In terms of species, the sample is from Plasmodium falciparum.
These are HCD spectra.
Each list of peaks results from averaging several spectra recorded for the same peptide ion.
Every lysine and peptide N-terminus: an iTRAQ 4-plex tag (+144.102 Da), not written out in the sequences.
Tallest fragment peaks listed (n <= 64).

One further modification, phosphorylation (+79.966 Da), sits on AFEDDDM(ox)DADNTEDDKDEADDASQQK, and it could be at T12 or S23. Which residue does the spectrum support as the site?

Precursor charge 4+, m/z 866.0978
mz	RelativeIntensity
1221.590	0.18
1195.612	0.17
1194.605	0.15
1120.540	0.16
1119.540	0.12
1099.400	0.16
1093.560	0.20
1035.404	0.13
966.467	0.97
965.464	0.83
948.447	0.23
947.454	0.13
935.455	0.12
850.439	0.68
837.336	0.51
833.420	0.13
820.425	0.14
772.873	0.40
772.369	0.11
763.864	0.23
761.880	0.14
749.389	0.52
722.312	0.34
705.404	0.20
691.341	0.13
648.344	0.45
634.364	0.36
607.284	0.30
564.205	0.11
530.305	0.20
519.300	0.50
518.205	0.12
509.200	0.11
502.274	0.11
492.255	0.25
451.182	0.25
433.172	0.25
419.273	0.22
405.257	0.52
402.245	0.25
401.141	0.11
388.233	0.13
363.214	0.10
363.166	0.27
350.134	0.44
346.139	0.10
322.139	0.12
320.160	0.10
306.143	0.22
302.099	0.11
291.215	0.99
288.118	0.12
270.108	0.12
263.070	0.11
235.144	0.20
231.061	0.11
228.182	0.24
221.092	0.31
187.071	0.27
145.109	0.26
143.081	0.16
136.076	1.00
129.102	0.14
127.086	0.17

T12 accounts for y4 at 634.364, y5 at 705.404 and y11++ at 761.880, which S23 cannot do. So it is T12: AFEDDDM(ox)DADNT(ph)EDDKDEADDASQQK.

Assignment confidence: firm
Fragment assignments: 291.22 (y1), 419.27 (y2), 634.36 (y4), 705.40 (y5), 820.43 (y6), 935.46 (y7), 761.88 (y11++), 363.21 (b2), 492.26 (b3), 607.28 (b4), 722.31 (b5), 837.34 (b6), 1099.40 (b8), 402.25 (y2-NH3), 530.31 (y3-NH3), 1035.40 (b8-CH4SO), 302.10 (internal-DAD), 145.11 (intact tag)